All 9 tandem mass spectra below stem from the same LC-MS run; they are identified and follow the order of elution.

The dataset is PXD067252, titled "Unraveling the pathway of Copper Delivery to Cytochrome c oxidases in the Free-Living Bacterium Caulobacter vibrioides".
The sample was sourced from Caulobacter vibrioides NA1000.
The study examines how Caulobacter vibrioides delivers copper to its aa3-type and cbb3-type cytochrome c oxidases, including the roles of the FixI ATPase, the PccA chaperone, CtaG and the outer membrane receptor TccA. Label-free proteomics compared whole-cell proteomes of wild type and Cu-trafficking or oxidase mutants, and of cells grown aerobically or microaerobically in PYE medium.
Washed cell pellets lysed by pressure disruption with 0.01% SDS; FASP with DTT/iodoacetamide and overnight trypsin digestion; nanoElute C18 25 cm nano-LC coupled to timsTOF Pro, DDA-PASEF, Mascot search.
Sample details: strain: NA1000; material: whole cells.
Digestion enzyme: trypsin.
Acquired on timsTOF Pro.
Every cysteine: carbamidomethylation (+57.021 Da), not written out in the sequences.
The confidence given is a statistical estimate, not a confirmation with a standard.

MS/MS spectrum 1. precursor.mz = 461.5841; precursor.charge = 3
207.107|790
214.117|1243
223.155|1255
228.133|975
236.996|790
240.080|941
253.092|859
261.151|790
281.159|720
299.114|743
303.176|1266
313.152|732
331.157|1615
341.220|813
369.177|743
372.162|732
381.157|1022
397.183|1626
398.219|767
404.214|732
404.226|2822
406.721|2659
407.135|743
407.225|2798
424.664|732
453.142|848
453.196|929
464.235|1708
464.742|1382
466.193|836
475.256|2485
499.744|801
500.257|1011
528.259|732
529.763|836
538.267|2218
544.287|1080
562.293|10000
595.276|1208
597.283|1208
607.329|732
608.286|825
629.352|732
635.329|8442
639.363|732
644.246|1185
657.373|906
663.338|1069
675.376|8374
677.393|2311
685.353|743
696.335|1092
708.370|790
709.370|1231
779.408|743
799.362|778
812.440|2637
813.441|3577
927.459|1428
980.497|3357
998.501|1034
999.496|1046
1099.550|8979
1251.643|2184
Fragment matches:
y3+ +AGR: 303.176
y4+ +T: 404.226
y5+ +A: 475.256
y6+ +S: 562.293
y7+ +L: 675.376
y8+ +H: 812.440
y8++: 406.721
y9+ +D: 927.459
y9++: 464.235
y10+ +A: 998.501
y11+ +T: 1099.550
y13++ +GI: 635.329
b7+: 708.370
y6-H2O+: 544.287
y7-H2O+: 657.373
y10-H2O+: 980.497
y13-H2O+: 1251.643
int. DH: 253.092
y8++ M+1: 407.225
y10+ M+1: 999.496
Sequence: LGITADHLSATAGR, probability 99%
Formula: C58H99N19O20
Bond coverage: 10 of 13

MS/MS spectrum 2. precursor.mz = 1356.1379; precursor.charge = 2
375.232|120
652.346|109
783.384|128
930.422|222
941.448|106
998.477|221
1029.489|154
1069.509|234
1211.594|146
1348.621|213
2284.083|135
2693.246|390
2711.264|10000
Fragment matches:
y3+ +VTR: 375.232
y5+ +NY: 652.346
y6+ +M: 783.384
y8+ +GT: 941.448
y9+ +G: 998.477
y10+ +A: 1069.509
y12+ +AA: 1211.594
y23+: 2284.083
b9+: 930.422
b10+ +V: 1029.489
precursor+: 2711.264
Sequence: VDVNQGTTDVDSPTAAAAGGTMNYVTR, probability 90%
Formula: C111H179N33O44S
Bond coverage: 10 of 26

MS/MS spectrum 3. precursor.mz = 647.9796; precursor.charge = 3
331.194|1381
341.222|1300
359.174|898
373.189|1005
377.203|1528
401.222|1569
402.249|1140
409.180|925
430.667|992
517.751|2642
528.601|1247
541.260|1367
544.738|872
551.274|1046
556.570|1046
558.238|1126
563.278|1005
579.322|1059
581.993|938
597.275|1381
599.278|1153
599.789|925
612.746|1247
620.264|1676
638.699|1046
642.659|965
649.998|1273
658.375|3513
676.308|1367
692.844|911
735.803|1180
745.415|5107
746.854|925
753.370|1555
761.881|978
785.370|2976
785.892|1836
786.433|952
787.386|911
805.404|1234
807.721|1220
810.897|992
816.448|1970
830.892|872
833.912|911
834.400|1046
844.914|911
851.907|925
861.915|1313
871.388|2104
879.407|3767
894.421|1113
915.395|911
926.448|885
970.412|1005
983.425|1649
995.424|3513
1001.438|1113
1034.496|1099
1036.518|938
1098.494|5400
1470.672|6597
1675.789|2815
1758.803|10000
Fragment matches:
y8+: 1001.438
y9+ +P: 1098.494
y12+ +MQL: 1470.672
y13++ +V: 785.370
y15++ +GM: 879.407
b4+: 373.189
y8-H2O+: 983.425
y9-CH4SO+: 1034.496
y13-CH4SO++: 753.370
int. VMQ: 359.174
int. LGMV: 401.222
Sequence: ALGMVMQLPEGDRYSM(ox)K, probability 90%
Formula: C82H136N22O26S3
Bond coverage: 5 of 16

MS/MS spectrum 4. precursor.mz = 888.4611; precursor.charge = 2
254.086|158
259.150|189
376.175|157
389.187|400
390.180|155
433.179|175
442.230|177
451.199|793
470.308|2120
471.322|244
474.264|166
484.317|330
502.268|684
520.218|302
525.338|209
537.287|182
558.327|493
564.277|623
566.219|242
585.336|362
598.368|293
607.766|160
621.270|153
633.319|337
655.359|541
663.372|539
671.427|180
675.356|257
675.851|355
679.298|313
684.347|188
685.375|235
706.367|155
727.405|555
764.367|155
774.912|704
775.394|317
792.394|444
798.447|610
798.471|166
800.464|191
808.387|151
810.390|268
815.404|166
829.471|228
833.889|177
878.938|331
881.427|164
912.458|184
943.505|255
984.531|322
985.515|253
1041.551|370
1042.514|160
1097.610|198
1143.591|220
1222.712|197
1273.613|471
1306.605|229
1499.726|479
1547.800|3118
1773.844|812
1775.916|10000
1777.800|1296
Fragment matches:
y4+: 470.308
y5+ +D: 585.336
y7+ +AA: 727.405
y8+ +A: 798.447
y9+ +W: 984.531
y10+ +L: 1097.610
y12++ +HD: 675.356
y14+ +PT: 1547.800
b5+: 564.277
b6+ +D: 679.298
b7+ +L: 792.394
b12+: 1306.605
precursor+: 1775.916
Sequence: IDPTHDLWAAADPVVR, probability 99%
Formula: C80H122N22O24
Bond coverage: 9 of 15

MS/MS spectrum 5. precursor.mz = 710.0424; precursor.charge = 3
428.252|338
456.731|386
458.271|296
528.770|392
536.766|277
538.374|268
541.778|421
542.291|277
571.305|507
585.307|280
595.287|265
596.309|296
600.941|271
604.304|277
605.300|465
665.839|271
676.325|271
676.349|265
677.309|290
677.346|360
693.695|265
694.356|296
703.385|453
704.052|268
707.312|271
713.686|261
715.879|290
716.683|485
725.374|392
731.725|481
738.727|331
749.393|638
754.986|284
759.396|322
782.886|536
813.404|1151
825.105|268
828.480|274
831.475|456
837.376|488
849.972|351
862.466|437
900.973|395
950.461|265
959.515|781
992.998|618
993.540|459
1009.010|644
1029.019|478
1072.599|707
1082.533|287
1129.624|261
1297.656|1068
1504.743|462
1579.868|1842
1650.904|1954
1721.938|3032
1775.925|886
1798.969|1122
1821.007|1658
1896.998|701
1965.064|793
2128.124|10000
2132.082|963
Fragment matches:
y8+: 959.515
y9+ +L: 1072.599
y10+ +G: 1129.624
b5+: 605.300
b6+ +A: 676.349
b7+ +H: 813.404
b8++ +V: 456.731
b10++ +SG: 528.770
b11++ +L: 585.307
y17-H2O+: 1896.998
precursor-H2O+++: 704.052
precursor+: 2128.124
Sequence: RGYEVAHVSGLEQALETLR, probability 90%
Formula: C92H150N28O30
Bond coverage: 7 of 18

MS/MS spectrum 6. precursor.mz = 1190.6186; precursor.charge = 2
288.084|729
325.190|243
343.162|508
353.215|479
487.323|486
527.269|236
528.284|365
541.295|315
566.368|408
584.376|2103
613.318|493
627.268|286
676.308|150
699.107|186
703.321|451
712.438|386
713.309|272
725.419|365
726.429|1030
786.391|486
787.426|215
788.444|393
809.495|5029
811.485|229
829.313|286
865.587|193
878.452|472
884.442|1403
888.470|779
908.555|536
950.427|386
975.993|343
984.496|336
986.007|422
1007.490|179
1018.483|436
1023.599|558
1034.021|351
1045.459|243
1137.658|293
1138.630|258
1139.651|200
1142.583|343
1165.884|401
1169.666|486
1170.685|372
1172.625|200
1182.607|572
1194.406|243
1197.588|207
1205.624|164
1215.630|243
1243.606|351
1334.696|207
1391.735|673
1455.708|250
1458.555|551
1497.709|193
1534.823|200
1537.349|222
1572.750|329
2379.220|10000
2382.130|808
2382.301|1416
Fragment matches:
y5+: 487.323
y6+ +P: 584.376
y8+ +GA: 712.438
y9+ +P: 809.495
y10+ +V: 908.555
y20++: 984.496
y21++ +V: 1034.021
b5+: 541.295
b7+ +AL: 725.419
b12+: 1243.606
y20-NH3++: 975.993
int. VPGA: 325.190
int. DVQ: 343.162
Sequence: VVDVQALCGDSVDNVPGAPGIGIK, probability 90%
Formula: C102H170N28O35S
Bond coverage: 10 of 23

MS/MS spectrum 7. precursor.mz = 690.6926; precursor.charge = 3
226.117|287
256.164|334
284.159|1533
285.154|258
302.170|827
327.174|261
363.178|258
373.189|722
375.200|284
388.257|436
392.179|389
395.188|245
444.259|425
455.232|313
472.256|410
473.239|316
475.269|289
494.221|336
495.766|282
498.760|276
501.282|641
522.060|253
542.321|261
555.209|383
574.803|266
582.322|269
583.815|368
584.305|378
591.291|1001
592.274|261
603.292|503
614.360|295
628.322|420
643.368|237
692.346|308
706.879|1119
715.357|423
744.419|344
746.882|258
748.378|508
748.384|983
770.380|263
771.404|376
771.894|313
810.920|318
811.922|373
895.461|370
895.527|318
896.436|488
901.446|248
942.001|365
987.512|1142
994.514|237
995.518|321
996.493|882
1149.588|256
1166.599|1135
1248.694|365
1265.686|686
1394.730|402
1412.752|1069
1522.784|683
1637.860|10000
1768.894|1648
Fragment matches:
y4+: 455.232
y7+ +GVH: 748.384
y8+ +F: 895.461
y9+ +T: 996.493
y9++: 498.760
y11+ +GL: 1166.599
y11++: 583.815
y12+ +V: 1265.686
y13+ +F: 1412.752
y13++: 706.879
y15+ +PQ: 1637.860
y16+ +M: 1768.894
b3+ +STI: 302.170
y11-NH3+: 1149.588
y11-H2O++: 574.803
y13-H2O+: 1394.730
y14-H2O+: 1522.784
y15-NH3++: 810.920
b3-H2O+: 284.159
int. PQF: 373.189
int. PQFV: 472.256
Sequence: STIMPQFVGLTFGVHNGHK, probability 99%
Formula: C94H144N26O25S
Bond coverage: 9 of 18

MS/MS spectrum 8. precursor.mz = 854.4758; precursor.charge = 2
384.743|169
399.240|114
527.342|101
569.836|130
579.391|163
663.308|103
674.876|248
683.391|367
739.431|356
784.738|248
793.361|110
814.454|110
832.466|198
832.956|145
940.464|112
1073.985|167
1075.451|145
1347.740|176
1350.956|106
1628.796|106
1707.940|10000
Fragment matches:
y4+: 527.342
y11++: 569.836
y14++ +IPE: 739.431
b9+: 940.464
y13-NH3+: 1347.740
precursor+: 1707.940
Sequence: TEIPEGLAEALGVRPR, probability 90%
Formula: C74H126N22O24
Bond coverage: 4 of 15

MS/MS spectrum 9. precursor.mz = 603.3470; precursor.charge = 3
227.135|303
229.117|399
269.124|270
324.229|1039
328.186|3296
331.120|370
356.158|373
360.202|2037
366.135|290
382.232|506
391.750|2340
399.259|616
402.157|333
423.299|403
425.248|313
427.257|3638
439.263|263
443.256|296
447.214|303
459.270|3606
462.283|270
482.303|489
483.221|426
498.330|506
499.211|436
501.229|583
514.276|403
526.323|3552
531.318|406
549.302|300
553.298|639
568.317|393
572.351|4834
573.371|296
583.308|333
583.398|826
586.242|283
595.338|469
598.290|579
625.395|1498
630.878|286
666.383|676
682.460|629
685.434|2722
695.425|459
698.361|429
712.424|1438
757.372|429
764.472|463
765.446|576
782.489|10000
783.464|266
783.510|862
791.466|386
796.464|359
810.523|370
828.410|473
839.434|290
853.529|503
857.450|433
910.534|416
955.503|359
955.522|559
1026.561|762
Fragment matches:
y3+ +GQR: 360.202
y4+ +V: 459.270
y5+ +L: 572.351
y6+ +L: 685.434
y7+ +P: 782.489
y7++: 391.750
y8+ +A: 853.529
y9+ +G: 910.534
b3+ +VVE: 328.186
b4+ +V: 427.257
b5+ +V: 526.323
b6+ +V: 625.395
b7+ +S: 712.424
b8+ +A: 783.464
b10+ +DG: 955.503
b11+ +A: 1026.561
b8-H2O+: 765.446
a4+: 399.259
a5+: 498.330
int. VE: 229.117
int. PLL: 324.229
int. PLLV: 423.299
Sequence: VVEVVVSADGAPLLVGQR, probability 99%
Formula: C80H138N22O25
Bond coverage: 13 of 17